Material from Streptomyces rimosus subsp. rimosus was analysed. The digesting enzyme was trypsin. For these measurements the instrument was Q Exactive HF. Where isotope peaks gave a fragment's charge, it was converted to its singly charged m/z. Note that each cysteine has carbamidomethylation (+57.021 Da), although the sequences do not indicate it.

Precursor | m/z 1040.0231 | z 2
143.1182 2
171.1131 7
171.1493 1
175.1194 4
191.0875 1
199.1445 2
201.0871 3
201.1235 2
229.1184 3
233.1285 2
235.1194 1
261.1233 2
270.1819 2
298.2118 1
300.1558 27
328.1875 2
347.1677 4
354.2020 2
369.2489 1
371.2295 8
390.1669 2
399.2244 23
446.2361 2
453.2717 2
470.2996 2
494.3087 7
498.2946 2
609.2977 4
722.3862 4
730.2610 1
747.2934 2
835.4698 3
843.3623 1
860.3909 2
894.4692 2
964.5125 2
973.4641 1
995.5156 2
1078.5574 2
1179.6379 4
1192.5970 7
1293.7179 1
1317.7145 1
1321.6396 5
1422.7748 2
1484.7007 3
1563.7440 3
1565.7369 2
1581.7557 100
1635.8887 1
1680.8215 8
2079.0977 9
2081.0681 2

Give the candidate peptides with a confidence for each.
1) VAEVVPYENNEILYVGDR: almost certain

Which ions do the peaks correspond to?
1581.76  y13
300.16  b3
399.22  b4
371.23  a4
1680.82  y14
1192.60  y10
171.11  b2
1321.64  y11
609.30  y5
722.39  y6
347.17  y3
175.12  y1
835.47  y7
1484.70  y12
229.12  int. EV
201.09  int. AE
1563.74  y13-18
446.24  y4
233.13  int. PY-28
498.29  b5
199.14  int. VV
1078.56  y9
470.30  a5
964.51  y8
143.12  a2
261.12  int. PY
747.29  int. PYENNE
201.12  int. EV-28
390.17  int. PYE
328.19  int. EVV
171.15  int. VV-28

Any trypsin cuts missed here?
No missed cleavages.

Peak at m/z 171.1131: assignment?
Ion b2 is the peak at m/z 171.1131: the first 2 residues (VA), charge 1+.

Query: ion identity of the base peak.
The ion y13 accounts for m/z 1581.7557: the last 13 residues (PYENNEILYVGDR), charge 1+.

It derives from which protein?
Phosphatase (SRIMR7_28965, A0ABY3Z794), residues 144 to 161.